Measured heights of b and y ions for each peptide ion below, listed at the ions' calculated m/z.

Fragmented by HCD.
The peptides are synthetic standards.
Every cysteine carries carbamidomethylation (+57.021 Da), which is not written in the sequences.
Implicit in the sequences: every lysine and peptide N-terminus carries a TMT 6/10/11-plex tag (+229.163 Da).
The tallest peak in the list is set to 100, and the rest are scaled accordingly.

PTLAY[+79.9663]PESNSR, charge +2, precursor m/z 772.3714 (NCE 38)
```
	175.119 / 62 = y1
	262.151 / 35 = y2
	327.223 / 5 = b1
	376.194 / 23 = y3
	428.271 / 68 = b2
	463.226 / 96 = y4
	541.355 / 70 = b3
	592.269 / 4 = y5
	612.392 / 100 = b4
	689.321 / 62 = y6
	855.422 / 74 = b5
	932.351 / 15 = y7
	1003.388 / 29 = y8
	1081.517 / 19 = b7
	1116.472 / 17 = y9
	1168.549 / 2 = b8
	1282.592 / 5 = b9
	1369.624 / 25 = b10
```

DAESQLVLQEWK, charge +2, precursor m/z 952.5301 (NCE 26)
```
	345.197 / 40 = b1
	376.276 / 64 = y1
	416.234 / 20 = b2
	545.277 / 60 = b3
	562.355 / 88 = y2
	632.309 / 21 = b4
	691.398 / 50 = y3
	760.367 / 42 = b5
	819.456 / 61 = y4
	873.452 / 63 = b6
	932.540 / 95 = y5
	972.520 / 100 = b7
	1031.609 / 46 = y6
	1085.604 / 52 = b8
	1144.693 / 29 = y7
	1213.663 / 30 = b9
	1342.705 / 47 = b10
	1359.783 / 32 = y9
	1528.785 / 15 = b11
	1559.863 / 16 = y11
```

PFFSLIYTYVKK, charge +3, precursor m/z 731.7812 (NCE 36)
```
	327.223 / 4 = b1
	367.270 / 14 = y2++
	376.276 / 71 = y1
	416.805 / 21 = y3++
	474.291 / 41 = b2
	498.336 / 33 = y4++
	548.860 / 38 = y5++
	621.360 / 37 = b3
	630.392 / 50 = y6++
	686.934 / 24 = y7++
	708.392 / 56 = b4
	733.534 / 61 = y2
	743.476 / 22 = y8++
	786.992 / 41 = y9++
	821.476 / 100 = b5
	832.602 / 44 = y3
	860.526 / 40 = y10++
	909.534 / 26 = b11++
	934.060 / 17 = y11++
	934.560 / 100 = b6
	995.665 / 54 = y4
	1096.713 / 56 = y5
	1198.671 / 21 = b8
	1259.776 / 85 = y6
	1361.734 / 6 = b9
	1372.860 / 27 = y7
	1460.803 / 11 = b10
	1485.944 / 11 = y8
	1572.977 / 13 = y9
	1720.045 / 4 = y10
```

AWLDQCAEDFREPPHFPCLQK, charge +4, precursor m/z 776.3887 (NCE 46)
```
	301.207 / 69 = b1
	376.276 / 100 = y1
	437.755 / 8 = y5++
	487.287 / 81 = b2
	504.334 / 63 = y2
	600.371 / 50 = b3
	617.418 / 43 = y3
	715.398 / 94 = b4
	777.449 / 33 = y4
	811.385 / 30 = b11++
	843.456 / 24 = b5
	874.502 / 35 = y5
	875.906 / 32 = b12++
	924.433 / 12 = b13++
	1003.487 / 9 = b6
	1021.570 / 6 = y6
	1074.524 / 3 = b7
	1203.567 / 4 = b8
	1318.594 / 16 = b9
```

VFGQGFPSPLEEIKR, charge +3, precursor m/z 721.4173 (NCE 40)
```
	175.119 / 34 = y1
	266.692 / 1 = y2++
	323.234 / 10 = y3++
	329.239 / 64 = b1
	387.755 / 16 = y4++
	452.277 / 2 = y5++
	476.307 / 29 = b2
	508.819 / 1 = y6++
	533.328 / 27 = b3
	557.345 / 32 = y7++
	600.861 / 7 = y8++
	645.461 / 11 = y3
	649.388 / 50 = y9++
	661.387 / 38 = b4
	718.409 / 100 = b5
	722.922 / 7 = y10++
	751.432 / 8 = y11++
	774.503 / 13 = y4
	815.462 / 2 = y12++
	843.972 / 10 = y13++
	865.477 / 54 = b6
	903.546 / 12 = y5
	917.507 / 16 = y14++
	962.530 / 2 = b7
	994.567 / 8 = b14++
	1016.630 / 8 = y6
	1049.562 / 12 = b8
	1113.683 / 41 = y7
	1200.715 / 20 = y8
	1259.699 / 2 = b10
	1297.768 / 71 = y9
	1388.741 / 2 = b11
	1444.836 / 4 = y10
	1501.858 / 10 = y11
	1517.784 / 2 = b12
	1630.868 / 1 = b13
	1686.938 / 2 = y13
	1834.006 / 2 = y14
```

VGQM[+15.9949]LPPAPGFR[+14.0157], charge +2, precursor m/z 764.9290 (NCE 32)
```
	189.135 / 35 = y1
	329.239 / 48 = b1
	336.203 / 1 = y2
	378.214 / 3 = y7++
	386.260 / 13 = b2
	393.224 / 1 = y3
	490.277 / 24 = y4
	514.319 / 24 = b3
	561.314 / 2 = y5
	658.367 / 11 = y6
	661.354 / 21 = b4
	755.420 / 100 = y7
	774.438 / 41 = b5
	868.504 / 14 = y8
	871.491 / 3 = b6
	1015.539 / 3 = y9
	1039.581 / 14 = b8
	1136.634 / 21 = b9
	1143.598 / 1 = y10
	1193.655 / 1 = b10
	1200.619 / 10 = y11
	1340.723 / 3 = b11
```